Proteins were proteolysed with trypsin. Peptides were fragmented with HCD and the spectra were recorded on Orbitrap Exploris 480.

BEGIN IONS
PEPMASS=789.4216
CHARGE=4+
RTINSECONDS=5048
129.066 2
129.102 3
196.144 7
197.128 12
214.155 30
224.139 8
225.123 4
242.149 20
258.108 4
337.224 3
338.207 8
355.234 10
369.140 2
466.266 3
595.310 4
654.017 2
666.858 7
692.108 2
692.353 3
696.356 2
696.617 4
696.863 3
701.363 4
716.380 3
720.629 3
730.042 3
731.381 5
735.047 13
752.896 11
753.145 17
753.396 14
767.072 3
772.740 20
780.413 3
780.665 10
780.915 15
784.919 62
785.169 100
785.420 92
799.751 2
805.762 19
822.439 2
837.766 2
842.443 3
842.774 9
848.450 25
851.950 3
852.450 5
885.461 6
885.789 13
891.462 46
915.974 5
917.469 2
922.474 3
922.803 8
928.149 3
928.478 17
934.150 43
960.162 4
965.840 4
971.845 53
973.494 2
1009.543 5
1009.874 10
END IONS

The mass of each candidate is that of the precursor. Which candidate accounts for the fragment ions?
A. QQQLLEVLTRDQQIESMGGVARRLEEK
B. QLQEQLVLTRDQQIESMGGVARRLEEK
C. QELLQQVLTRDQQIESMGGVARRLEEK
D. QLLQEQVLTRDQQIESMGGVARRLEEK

Choice D, QLLQEQVLTRDQQIESMGGVARRLEEK. Count of matched b and y ions: 10 for A, 12 for B, 12 for C and 16 for D.

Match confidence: firm, 99%
Peak labels:
y12^2 666.858
y13^2 731.381
y15^2 851.950
y16^2 915.974
y17^2 973.494
y18^3 701.363
y19^3 735.047
y20^3 772.740
y21^3 805.762
y22^3 848.450
y23^3 891.462
y24^3 934.150
y25^3 971.845
y26^3 1009.543
b2 242.149
b3 355.234
y1-18 129.102
b2-18 224.139
b2-17 225.123
b3-18 337.224
b3-17 338.207
b4-17 466.266
b5-17 595.310
b7-17 822.439
a2 214.155
precursor-18^4 784.919
precursor-17^4 785.169
int(QE) 258.108
precursor-17^4 13C 785.420
y15^2 13C 852.450
y26^3 13C 1009.874